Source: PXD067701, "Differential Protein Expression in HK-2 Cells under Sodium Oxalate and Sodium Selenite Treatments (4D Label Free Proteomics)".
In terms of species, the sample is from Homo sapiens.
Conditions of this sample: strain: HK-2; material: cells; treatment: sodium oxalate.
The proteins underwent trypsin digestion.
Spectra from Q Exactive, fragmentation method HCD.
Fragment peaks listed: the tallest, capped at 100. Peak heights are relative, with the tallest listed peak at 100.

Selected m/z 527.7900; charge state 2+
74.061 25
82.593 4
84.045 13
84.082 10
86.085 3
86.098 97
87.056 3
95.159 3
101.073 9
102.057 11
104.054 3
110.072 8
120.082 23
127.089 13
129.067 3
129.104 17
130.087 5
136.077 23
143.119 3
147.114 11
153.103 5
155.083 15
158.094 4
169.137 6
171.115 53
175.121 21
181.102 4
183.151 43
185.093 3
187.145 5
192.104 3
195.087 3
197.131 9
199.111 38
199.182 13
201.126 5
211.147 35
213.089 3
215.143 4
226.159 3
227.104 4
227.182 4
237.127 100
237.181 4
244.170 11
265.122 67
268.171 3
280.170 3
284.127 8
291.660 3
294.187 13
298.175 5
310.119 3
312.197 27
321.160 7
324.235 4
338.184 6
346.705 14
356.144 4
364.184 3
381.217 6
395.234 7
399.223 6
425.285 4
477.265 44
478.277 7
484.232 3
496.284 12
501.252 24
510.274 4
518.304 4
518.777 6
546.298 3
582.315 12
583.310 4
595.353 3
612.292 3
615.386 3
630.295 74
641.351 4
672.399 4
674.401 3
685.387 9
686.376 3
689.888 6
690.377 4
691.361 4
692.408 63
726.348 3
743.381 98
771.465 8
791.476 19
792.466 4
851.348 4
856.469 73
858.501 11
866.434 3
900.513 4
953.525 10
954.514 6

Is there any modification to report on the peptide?
No, nothing to report.

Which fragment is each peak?
175.12 [y1 +R], 338.18 [y2 +Y], 501.25 [y3 +Y], 630.30 [y4 +E], 743.38 [y5 +I], 856.47 [y6 +L], 953.53 [y7 +P], 477.27 [y7^2+], 199.11 [b2 +TP], 312.20 [b3 +L], 425.29 [b4 +I], 158.09 [y1-NH3], 321.16 [y2-NH3], 484.23 [y3-NH3], 612.29 [y4-H2O], 726.35 [y5-NH3], 181.10 [b2-H2O], 294.19 [b3-H2O], 74.06 [a1], 171.12 [a2], 518.78 [prec-H2O^2+], 183.15 [int. PL-CO], 211.15 [int. PL], 324.24 [int. PLI], 84.05 [imm. E-H2O], 86.10 [imm. L/I], 102.06 [imm. E], 136.08 [imm. Y]

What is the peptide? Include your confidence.
1) TPLIEYYR	very high, 99%

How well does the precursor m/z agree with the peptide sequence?
The mass error is +15.1 ppm, as the calculated m/z is 527.7820.

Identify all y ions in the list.
y1, y2, y3, y4, y5, y6 and y7.

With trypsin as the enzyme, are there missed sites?
None were missed.

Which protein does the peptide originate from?
Adenylate kinase 2, mitochondrial (AK2, P54819), residues 195 to 202.